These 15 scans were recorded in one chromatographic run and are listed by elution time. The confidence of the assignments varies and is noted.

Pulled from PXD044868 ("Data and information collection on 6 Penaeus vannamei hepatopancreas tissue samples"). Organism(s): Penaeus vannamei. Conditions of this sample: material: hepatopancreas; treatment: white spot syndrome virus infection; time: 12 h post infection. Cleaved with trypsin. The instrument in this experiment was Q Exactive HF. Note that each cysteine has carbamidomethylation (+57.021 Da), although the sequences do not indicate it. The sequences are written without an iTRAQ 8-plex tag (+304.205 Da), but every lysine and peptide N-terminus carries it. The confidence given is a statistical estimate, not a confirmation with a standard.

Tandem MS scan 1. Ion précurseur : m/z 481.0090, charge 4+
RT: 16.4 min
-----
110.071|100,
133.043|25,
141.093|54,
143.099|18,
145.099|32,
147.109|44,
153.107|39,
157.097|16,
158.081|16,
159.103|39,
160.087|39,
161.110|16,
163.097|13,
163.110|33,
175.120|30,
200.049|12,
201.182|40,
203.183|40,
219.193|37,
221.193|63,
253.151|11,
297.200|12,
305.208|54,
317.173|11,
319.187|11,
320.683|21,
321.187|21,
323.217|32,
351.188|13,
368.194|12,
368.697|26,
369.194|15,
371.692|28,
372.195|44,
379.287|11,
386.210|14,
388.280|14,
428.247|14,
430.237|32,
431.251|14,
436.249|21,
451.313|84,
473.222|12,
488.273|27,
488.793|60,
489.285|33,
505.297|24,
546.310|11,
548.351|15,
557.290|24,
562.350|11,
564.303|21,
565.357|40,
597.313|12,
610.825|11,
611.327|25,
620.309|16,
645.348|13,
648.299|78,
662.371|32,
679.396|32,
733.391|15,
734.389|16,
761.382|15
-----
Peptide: MQHEDPASNKR
Certainty: likely
Neutral mass: 1920.007 Da
Identified fragments: 110.071 [imm(H)], 488.793 [y6(2+)], 372.195 [y10(4+)], 175.120 [y1], 564.303 [b2], 436.249 [b1], 734.389 [y10-H2O(2+)], 351.188 [b3(2+)], 473.222 [b5(2+)], 546.310 [y7(2+)], 610.825 [y8(2+)]

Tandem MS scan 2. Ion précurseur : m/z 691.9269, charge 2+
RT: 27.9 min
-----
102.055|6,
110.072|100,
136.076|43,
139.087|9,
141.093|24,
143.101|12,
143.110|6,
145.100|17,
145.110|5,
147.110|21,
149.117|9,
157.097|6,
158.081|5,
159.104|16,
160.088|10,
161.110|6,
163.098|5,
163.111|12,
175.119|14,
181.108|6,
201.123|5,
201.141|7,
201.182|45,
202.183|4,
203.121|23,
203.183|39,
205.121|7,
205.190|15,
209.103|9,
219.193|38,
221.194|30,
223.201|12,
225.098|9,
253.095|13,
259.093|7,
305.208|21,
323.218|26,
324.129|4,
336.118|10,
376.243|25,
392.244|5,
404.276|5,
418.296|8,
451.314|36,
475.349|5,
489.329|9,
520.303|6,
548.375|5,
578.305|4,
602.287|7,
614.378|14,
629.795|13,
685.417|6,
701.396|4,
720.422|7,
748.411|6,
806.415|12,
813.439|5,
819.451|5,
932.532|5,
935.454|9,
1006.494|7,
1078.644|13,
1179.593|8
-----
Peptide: SQVEALK
Certainty: likely
Neutral mass: 1381.839 Da
Identified fragments: 451.314 [y1], 720.422 [a4], 748.411 [b4], 520.303 [b2], 102.055 [imm(E)], 819.451 [b5], 392.244 [b1], 932.532 [b6]

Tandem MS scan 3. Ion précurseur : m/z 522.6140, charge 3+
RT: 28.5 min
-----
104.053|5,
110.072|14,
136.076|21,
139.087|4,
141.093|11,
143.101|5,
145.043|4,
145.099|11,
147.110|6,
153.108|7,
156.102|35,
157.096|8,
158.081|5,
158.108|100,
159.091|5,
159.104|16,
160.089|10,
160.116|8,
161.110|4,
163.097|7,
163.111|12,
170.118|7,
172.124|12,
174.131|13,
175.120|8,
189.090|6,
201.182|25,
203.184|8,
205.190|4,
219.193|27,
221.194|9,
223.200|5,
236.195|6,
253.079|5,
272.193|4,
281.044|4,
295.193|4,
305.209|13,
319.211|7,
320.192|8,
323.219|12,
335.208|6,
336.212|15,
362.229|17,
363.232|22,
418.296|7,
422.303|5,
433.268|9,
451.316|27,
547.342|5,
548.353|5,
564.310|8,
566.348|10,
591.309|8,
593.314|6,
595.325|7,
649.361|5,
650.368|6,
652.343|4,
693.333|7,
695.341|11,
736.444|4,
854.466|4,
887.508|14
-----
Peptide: no reliable match
Neutral mass: 1564.820 Da

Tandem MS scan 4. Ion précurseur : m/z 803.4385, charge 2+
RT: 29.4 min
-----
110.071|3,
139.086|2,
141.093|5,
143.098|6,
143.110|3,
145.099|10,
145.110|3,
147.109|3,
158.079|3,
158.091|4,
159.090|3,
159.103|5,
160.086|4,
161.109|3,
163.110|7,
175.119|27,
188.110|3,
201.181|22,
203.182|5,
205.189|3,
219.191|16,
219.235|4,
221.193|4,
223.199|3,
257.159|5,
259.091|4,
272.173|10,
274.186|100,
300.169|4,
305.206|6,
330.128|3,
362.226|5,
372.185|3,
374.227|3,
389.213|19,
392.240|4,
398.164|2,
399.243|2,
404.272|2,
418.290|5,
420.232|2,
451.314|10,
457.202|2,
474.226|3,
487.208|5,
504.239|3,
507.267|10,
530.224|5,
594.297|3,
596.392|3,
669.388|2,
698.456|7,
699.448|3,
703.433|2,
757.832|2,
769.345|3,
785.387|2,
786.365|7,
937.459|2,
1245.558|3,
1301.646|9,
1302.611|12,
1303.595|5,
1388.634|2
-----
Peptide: SDSLTESMK
Certainty: possible
Neutral mass: 1604.862 Da
Identified fragments: 507.267 [b2], 451.314 [y1], 392.240 [b1], 594.297 [b3], 669.388 [y3], 937.459 [b6]

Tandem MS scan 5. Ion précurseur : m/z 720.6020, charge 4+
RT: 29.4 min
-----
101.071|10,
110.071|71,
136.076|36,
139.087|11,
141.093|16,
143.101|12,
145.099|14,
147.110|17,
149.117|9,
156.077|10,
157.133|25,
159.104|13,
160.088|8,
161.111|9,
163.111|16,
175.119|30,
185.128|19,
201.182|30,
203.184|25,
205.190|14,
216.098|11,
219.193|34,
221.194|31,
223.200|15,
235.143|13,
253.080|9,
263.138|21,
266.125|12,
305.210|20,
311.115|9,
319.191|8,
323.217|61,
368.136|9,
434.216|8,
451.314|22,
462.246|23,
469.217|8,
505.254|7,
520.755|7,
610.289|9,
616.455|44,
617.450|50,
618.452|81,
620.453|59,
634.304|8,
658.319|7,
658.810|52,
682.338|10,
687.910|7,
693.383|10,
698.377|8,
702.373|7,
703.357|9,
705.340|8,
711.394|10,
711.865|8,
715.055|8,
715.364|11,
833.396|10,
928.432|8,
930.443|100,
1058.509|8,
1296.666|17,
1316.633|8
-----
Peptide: no confident match
Neutral mass: 2878.379 Da

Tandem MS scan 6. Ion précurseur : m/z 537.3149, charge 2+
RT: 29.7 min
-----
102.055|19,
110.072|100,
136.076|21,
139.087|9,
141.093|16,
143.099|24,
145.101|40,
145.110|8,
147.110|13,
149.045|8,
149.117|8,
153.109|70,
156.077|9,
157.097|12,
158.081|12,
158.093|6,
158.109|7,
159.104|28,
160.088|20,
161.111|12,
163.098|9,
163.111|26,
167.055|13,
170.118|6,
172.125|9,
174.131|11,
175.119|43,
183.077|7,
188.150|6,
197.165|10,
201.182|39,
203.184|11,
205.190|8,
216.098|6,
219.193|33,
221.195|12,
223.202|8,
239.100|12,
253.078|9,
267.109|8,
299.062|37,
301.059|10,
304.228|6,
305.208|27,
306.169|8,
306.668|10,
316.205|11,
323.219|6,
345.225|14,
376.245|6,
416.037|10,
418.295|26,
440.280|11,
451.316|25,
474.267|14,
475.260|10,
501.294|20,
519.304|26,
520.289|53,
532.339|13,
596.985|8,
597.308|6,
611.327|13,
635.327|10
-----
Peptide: none found
Neutral mass: 1072.615 Da

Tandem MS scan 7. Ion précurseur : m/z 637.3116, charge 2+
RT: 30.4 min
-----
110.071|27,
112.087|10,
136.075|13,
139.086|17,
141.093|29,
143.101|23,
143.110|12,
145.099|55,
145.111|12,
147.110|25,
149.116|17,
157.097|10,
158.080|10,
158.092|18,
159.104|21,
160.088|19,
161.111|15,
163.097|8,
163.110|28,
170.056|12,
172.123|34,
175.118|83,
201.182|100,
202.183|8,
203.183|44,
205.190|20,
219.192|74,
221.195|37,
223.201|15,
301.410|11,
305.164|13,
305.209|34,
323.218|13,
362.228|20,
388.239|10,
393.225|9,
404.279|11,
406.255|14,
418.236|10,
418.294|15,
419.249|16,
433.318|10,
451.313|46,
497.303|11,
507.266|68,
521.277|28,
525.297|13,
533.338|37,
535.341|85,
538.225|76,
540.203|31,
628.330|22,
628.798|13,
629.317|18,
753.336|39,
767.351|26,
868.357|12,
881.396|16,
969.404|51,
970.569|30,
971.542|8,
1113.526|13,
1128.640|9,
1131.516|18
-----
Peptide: TDMDNAFR
Certainty: possible
Neutral mass: 1272.609 Da
Identified fragments: 175.118 [y1], 507.266 [y4], 753.336 [y6], 305.209 [intact tag], 521.277 [b2], 767.351 [b4], 158.092 [y1-NH3], 881.396 [b5], 406.255 [b1], 628.798 [precursor-NH3(2+)], 305.164 [y2-NH3], 868.357 [y7], 112.087 [imm(R-NH3)], 393.225 [y3]

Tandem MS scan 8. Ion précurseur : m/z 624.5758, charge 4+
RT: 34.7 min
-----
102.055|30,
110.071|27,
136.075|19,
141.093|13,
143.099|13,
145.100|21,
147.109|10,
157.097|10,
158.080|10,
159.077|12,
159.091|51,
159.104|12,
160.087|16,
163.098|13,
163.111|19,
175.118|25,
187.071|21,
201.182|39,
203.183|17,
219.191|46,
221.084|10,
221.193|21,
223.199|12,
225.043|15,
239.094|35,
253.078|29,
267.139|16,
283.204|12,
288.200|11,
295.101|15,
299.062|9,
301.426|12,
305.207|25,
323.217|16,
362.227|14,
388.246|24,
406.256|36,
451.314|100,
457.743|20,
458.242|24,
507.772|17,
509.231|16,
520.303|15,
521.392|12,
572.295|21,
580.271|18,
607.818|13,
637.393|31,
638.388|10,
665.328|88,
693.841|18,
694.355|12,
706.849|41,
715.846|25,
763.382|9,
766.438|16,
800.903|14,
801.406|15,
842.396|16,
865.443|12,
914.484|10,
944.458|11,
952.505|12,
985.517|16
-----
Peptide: RMGHEVEADTLGEEWK
Certainty: confident
Error: +0.2 ppm; Organism: Penaeus vannamei; Neutral mass: 2494.274 Da; Residues the ladder does not order: R1-E5
Identified fragments: 451.314 [y1], 665.328 [b9(2+)], 159.091 [imm(W)], 706.849 [b10-H2O(2+)], 637.393 [y2], 102.055 [imm(E)], 110.071 [imm(H)], 715.846 [b10(2+)], 458.242 [b5(2+)], 572.295 [b7(2+)], 507.772 [b6(2+)], 766.438 [y3], 801.406 [b12(2+)+i], 800.903 [b12(2+)], 607.818 [b8(2+)], 865.443 [b13(2+)], 952.505 [y5], 763.382 [b11-H2O(2+)]

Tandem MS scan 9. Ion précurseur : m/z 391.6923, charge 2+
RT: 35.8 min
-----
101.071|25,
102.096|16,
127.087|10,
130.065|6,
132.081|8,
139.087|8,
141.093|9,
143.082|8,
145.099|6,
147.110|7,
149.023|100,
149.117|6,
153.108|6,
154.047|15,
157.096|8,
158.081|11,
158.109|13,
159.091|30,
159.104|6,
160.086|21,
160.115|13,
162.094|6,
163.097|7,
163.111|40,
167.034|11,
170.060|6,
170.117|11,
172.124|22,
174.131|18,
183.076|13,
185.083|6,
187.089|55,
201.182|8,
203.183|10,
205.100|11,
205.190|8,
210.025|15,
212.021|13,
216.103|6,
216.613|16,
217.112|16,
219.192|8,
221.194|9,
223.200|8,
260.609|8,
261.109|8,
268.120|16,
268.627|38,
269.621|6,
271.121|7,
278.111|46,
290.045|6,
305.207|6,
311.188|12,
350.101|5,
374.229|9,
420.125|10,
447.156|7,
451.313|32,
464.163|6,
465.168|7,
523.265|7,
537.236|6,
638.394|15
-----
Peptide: no reliable match
Neutral mass: 781.370 Da

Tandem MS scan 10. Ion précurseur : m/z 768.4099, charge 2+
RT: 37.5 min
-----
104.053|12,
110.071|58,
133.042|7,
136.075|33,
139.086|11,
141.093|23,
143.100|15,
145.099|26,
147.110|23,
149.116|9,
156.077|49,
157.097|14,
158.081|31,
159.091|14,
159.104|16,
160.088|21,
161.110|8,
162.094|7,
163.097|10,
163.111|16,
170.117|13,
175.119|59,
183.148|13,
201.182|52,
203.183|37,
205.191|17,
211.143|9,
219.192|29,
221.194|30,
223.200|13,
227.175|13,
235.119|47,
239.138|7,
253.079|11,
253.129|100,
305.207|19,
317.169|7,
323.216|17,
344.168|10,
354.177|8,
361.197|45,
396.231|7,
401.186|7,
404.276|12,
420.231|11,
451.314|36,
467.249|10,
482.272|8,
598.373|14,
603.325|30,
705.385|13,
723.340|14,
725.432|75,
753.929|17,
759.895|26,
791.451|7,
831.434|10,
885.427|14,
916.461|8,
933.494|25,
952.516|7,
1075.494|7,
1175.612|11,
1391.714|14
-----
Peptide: REDLDLEWR
Certainty: possible
Neutral mass: 1534.805 Da
Identified fragments: 175.119 [y1], 361.197 [y2], 603.325 [y4], 759.895 [precursor-NH3(2+)], 933.494 [b5], 159.091 [imm(W)], 705.385 [b3], 1175.612 [b7], 467.249 [b5(2+)], 831.434 [y6], 344.168 [y2-NH3], 916.461 [b5-NH3], 1075.494 [y8]

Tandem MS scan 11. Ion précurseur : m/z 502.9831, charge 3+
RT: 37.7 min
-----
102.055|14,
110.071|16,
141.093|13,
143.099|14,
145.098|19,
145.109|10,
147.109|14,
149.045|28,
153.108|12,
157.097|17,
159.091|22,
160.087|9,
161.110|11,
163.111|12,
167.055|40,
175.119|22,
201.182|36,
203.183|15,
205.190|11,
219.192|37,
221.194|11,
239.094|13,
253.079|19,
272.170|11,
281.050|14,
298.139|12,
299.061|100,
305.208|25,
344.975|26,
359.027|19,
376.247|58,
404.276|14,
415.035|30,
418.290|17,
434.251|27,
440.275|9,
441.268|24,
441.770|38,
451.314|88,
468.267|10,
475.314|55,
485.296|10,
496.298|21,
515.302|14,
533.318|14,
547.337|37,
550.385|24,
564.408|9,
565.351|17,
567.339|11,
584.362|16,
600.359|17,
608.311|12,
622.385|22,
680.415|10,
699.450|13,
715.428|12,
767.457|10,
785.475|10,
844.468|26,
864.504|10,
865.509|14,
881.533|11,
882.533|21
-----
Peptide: ELPAEIVK
Certainty: probable
Error: -0.3 ppm; Organism: Penaeus vannamei; Neutral mass: 1505.927 Da; Residues the ladder does not order: P3-A4
Identified fragments: 451.314 [y1], 547.337 [b2], 434.251 [b1], 844.468 [b5], 550.385 [y2], 102.055 [imm(E)], 715.428 [b4]

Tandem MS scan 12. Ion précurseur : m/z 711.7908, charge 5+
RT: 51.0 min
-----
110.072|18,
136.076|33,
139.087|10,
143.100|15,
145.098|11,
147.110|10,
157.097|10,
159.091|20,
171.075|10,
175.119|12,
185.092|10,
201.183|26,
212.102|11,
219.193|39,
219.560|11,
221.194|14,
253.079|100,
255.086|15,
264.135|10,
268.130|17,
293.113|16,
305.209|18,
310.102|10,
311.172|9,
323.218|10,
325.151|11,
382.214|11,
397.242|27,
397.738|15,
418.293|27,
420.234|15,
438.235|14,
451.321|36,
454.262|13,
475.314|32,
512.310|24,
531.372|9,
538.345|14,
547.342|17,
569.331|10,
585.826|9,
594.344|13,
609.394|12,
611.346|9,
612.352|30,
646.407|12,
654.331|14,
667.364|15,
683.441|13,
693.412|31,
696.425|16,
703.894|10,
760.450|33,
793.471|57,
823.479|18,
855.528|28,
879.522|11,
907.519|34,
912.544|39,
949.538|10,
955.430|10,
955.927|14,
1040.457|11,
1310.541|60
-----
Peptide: LEVNFPTTVPSQSTAPNVAIYEVPSASK
Certainty: probable
Error: +1.3 ppm; Organism: Penaeus vannamei; Neutral mass: 3553.918 Da; Residues the ladder does not order: P6-V23
Identified fragments: 793.471 [y5], 451.321 [y1], 907.519 [b5], 760.450 [b4], 136.076 [imm(Y)], 397.242 [y5(2+)], 418.293 [b1], 547.342 [b2], 696.425 [y4], 538.345 [y2], 609.394 [y3], 646.407 [b3], 879.522 [a5], 311.172 [int PNV]

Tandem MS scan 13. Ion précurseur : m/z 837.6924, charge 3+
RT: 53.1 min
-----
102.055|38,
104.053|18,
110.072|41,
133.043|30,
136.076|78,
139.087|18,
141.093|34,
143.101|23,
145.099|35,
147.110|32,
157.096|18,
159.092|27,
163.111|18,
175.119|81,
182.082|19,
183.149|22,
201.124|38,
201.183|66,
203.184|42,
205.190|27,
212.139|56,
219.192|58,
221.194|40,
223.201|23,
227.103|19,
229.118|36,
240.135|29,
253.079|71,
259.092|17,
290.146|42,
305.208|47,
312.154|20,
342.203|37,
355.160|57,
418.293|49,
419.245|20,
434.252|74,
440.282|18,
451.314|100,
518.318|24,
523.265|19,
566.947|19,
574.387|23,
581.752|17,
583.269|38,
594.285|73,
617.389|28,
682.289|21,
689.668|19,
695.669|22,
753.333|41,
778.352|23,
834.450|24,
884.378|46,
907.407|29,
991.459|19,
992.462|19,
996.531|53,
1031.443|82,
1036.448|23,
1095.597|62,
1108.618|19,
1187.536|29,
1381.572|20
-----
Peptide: ECPSEECGAGVFMANMFDR
Certainty: confident
Error: -3.5 ppm; Neutral mass: 2510.055 Da; Residues the ladder does not order: P3-E5, C7-A9, N15-F17
Identified fragments: 1031.443 [y8], 175.119 [y1], 434.252 [b1], 594.285 [b2], 884.378 [y7], 290.146 [y2], 753.333 [y6], 102.055 [imm(E)], 133.043 [imm(C(cam))], 907.407 [b5], 1187.536 [y10], 1036.448 [b6], 682.289 [y5], 1381.572 [b10], 104.053 [imm(M)]

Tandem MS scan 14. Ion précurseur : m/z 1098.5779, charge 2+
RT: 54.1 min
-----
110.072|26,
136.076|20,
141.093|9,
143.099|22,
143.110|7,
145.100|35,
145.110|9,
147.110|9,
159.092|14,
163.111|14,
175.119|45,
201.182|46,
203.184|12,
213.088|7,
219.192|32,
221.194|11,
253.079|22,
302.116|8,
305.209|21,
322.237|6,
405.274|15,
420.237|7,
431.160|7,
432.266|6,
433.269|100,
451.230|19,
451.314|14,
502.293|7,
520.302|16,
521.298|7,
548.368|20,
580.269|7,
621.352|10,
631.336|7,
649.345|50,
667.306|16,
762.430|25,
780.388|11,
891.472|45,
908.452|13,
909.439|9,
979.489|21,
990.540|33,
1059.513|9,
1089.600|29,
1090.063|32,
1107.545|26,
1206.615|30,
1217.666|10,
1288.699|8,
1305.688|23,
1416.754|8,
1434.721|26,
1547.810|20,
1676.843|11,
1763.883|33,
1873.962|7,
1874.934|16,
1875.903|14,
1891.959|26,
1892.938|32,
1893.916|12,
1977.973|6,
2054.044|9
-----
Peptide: none found
Neutral mass: 2195.141 Da

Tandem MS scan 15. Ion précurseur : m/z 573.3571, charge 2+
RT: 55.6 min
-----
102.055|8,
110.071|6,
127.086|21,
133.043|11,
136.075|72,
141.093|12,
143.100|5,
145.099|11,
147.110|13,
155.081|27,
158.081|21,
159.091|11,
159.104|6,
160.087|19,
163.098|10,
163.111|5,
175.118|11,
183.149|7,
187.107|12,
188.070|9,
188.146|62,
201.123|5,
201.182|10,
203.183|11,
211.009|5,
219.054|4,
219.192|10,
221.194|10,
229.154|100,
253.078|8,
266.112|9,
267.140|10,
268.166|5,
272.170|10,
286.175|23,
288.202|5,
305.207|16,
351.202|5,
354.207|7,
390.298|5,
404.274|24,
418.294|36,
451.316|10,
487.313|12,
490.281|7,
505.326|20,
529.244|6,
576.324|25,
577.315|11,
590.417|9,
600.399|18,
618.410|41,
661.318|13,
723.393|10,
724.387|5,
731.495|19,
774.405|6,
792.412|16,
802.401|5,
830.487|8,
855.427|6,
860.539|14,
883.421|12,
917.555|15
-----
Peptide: ISLIEGPL
Certainty: likely
Neutral mass: 1144.700 Da
Identified fragments: 229.154 [y2], 618.410 [b3], 418.294 [b1], 286.175 [y3], 505.326 [b2], 731.495 [b4], 600.399 [b3-H2O], 917.555 [b6], 860.539 [b5], 487.313 [b2-H2O], 590.417 [a3], 102.055 [imm(E)], 390.298 [a1], 268.166 [y3-H2O]